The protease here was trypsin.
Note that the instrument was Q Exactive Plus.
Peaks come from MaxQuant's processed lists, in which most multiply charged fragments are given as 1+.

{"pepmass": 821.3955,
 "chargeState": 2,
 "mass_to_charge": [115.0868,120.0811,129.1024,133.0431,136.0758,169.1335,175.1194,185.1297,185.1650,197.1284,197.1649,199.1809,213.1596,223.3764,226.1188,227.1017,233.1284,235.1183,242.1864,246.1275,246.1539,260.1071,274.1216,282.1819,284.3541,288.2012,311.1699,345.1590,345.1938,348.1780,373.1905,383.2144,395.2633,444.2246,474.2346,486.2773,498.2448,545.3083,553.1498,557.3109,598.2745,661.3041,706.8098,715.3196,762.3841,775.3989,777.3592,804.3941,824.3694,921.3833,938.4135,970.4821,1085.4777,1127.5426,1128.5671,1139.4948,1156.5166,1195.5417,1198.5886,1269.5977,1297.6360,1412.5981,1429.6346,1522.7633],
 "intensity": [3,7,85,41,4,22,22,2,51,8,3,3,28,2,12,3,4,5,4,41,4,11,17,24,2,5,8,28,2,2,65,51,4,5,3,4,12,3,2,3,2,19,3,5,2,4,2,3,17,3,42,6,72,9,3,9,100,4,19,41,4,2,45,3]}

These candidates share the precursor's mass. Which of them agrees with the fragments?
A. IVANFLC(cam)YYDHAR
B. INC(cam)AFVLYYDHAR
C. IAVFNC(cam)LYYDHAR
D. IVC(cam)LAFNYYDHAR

The answer is D. The b and y ion matches total 10 for A, 6 for B, 8 for C and 16 for D.

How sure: 0.99
Fragment annotation: 175.1194 is y1 | 246.1539 is y2 | 383.2144 is y3 | 498.2448 is y4 | 661.3041 is y5 | 824.3694 is y6 | 938.4135 is y7 | 1085.4777 is y8 | 1156.5166 is y9 | 1269.5977 is y10 | 1429.6346 is y11 | 715.3196 is y11 2+ | 213.1596 is b2 | 373.1905 is b3 | 486.2773 is b4 | 557.3109 is b5 | 921.3833 is y7-NH3 | 1139.4948 is y9-NH3 | 1412.5981 is y11-NH3 | 706.8098 is y11-NH3 2+ | 185.1650 is a2 | 345.1938 is a3 | 185.1297 is internal LA | 246.1275 is internal C(cam)L-CO | 260.1071 is internal VC(cam) | 274.1216 is internal C(cam)L | 345.1590 is internal C(cam)LA | 444.2246 is internal VC(cam)LA | 120.0811 is immonium F | 133.0431 is immonium C(cam) | 136.0758 is immonium Y